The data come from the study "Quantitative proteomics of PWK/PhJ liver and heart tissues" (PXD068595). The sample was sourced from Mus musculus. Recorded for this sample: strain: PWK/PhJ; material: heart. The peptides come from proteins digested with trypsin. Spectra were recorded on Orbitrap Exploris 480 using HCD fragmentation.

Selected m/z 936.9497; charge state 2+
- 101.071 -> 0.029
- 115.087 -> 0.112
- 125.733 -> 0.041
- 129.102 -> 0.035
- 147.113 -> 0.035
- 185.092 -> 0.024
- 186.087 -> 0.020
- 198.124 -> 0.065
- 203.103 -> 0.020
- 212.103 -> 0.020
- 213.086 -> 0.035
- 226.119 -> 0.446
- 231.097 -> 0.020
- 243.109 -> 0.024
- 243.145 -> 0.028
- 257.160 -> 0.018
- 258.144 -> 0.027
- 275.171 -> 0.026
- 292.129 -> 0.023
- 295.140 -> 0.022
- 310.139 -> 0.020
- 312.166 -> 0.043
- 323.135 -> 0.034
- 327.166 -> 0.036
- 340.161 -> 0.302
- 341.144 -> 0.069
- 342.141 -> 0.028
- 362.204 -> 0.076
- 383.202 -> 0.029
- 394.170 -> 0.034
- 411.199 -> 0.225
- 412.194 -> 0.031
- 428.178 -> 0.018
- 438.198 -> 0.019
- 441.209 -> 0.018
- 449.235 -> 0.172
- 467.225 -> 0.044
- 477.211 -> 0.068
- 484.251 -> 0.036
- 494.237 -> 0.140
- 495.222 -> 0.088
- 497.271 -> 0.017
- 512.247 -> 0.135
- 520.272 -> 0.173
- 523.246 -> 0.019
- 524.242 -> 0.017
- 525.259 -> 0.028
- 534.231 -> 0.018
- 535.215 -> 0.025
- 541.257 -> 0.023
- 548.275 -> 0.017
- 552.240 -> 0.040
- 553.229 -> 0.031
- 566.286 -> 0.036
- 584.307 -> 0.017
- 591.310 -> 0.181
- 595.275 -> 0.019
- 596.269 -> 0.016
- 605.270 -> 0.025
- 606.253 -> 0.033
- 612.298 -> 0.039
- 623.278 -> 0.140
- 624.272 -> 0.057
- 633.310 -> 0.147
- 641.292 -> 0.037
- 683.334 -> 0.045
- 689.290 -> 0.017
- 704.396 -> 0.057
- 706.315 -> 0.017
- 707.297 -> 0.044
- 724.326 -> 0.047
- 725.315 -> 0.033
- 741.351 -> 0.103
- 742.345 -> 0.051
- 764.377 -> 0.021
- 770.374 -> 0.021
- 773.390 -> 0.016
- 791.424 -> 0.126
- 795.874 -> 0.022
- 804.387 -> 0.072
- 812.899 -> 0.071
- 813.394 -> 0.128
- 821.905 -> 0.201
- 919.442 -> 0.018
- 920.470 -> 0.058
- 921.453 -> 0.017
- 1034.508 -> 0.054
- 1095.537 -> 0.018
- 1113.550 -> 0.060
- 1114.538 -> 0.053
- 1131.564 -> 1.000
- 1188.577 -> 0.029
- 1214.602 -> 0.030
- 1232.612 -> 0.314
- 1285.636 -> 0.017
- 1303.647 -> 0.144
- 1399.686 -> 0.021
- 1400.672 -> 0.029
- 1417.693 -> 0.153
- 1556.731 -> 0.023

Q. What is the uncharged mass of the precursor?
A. 1871.885 Da, found by subtracting 1.00728 from the m/z and multiplying the difference by 2.

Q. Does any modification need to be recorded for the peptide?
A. No, none to report.

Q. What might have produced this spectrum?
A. ETPQNATPNESLAASSQK
P(correct): 0.99
Alternatives: -

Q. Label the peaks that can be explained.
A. [(101.071, "imm Q"), (129.102, "y(1)-H2O"), (147.113, "y(1)"), (186.087, "internal NA"), (198.124, "internal PQ-CO"), (203.103, "a(2)"), (212.103, "internal PN"), (213.086, "b(2)-H2O"), (226.119, "internal PQ"), (231.097, "b(2)"), (243.109, "internal QN"), (257.160, "y(2)-H2O"), (258.144, "y(2)-NH3"), (275.171, "y(2)"), (310.139, "b(3)-H2O"), (323.135, "internal PNE-H2O"), (327.166, "internal TPQ"), (340.161, "internal PQN"), (341.144, "internal PNE"), (362.204, "y(3)"), (411.199, "internal PQNA"), (428.178, "internal PNES"), (438.198, "b(4)-H2O"), (441.209, "internal TPQN"), (449.235, "y(4)"), (512.247, "internal PQNAT"), (520.272, "y(5)"), (552.240, "b(5)-H2O"), (553.229, "b(5)-NH3"), (566.286, "y(11)(2+)"), (591.310, "y(6)"), (612.298, "internal PNESLA"), (623.278, "b(6)-H2O"), (641.292, "b(6)"), (704.396, "y(7)"), (724.326, "b(7)-H2O"), (725.315, "b(7)-NH3"), (764.377, "y(15)-H2O(2+)"), (791.424, "y(8)"), (812.899, "y(16)-H2O(2+)"), (813.394, "y(16)-NH3(2+)"), (821.905, "y(16)(2+)"), (920.470, "y(9)"), (1034.508, "y(10)"), (1113.550, "y(11)-H2O"), (1114.538, "y(11)-NH3"), (1131.564, "y(11)"), (1214.602, "y(12)-H2O"), (1232.612, "y(12)"), (1285.636, "y(13)-H2O"), (1303.647, "y(13)"), (1399.686, "y(14)-H2O"), (1400.672, "y(14)-NH3"), (1417.693, "y(14)")]

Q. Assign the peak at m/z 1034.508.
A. The peak at m/z 1034.508 belongs to y(10), i.e. the last 10 residues (NESLAASSQK), charge 1+.